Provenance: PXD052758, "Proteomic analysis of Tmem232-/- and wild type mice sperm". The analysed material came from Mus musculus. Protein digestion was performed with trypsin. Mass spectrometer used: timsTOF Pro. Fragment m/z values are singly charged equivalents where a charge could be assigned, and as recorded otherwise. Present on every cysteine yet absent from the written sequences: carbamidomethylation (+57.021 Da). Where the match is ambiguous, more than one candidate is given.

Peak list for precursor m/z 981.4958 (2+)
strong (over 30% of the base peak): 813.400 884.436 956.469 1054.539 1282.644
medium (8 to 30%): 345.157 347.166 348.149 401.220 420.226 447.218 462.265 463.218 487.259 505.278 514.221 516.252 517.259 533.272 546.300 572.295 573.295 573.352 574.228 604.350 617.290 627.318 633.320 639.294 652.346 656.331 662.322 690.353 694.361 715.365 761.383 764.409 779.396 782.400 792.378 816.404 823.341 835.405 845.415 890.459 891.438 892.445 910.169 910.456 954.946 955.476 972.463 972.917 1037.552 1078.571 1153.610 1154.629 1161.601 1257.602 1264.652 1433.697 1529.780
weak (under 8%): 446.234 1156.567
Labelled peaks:
572.295: y4
813.400: y7 +PGS
884.436: y8 +A
955.476: y9 +A
1054.539: y10 +V
1153.610: y11 +V
1282.644: y12 +E
715.365: y13^2+ +F
533.272: b5
1264.652: y12-H2O
633.320: y12-NH3^2+
505.278: a5
463.218: internal SVFE
Call: AFQSVFEVVAAPGSPYHR
Confidence: 99%
Modifications: none
Molecular formula: C91H132N24O25
Share of listed intensity explained: 34%
Source protein: Huntingtin (Htt, P42859)